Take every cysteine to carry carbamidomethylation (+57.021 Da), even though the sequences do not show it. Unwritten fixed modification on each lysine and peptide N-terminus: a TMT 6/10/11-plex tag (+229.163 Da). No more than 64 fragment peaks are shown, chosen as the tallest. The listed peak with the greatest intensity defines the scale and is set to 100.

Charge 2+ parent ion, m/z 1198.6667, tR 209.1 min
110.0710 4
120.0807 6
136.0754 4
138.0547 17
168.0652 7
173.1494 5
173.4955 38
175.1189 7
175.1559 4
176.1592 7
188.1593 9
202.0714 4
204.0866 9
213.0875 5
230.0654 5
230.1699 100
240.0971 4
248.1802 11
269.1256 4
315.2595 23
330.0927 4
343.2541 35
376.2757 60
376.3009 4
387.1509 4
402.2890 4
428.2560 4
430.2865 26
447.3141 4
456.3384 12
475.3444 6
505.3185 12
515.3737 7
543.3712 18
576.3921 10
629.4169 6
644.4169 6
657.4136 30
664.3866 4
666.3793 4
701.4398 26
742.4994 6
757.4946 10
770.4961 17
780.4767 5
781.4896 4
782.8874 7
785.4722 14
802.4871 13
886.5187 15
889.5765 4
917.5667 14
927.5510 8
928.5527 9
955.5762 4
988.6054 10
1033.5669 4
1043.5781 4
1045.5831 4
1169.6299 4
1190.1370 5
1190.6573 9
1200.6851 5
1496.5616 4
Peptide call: ISINQTPGNSLDFGFTVK
Reliability: 99%
Formula: C103[13C]8H176N24[15N]2O32
Monoisotopic mass: 2395.3153 Da
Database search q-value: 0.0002
Observed mass: 2395.319 Da
Peak assignments:
* 120.0807 = F immonium
* 230.1699 = tag ion
* 269.1256 = internal PGN
* 315.2595 = a1
* 343.2541 = b1
* 376.2757 = y1
* 402.2890 = a2
* 430.2865 = b2
* 475.3444 = y2
* 515.3737 = a3
* 543.3712 = b3
* 576.3921 = y3
* 629.4169 = a4
* 657.4136 = b4
* 780.4767 = y5
* 785.4722 = b5
* 886.5187 = b6
* 927.5510 = y6
* 928.5527 = y6 iso1

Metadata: Source species: Sus scrofa domesticus. Protease for the digest: trypsin. Acquired on Orbitrap Fusion with HCD.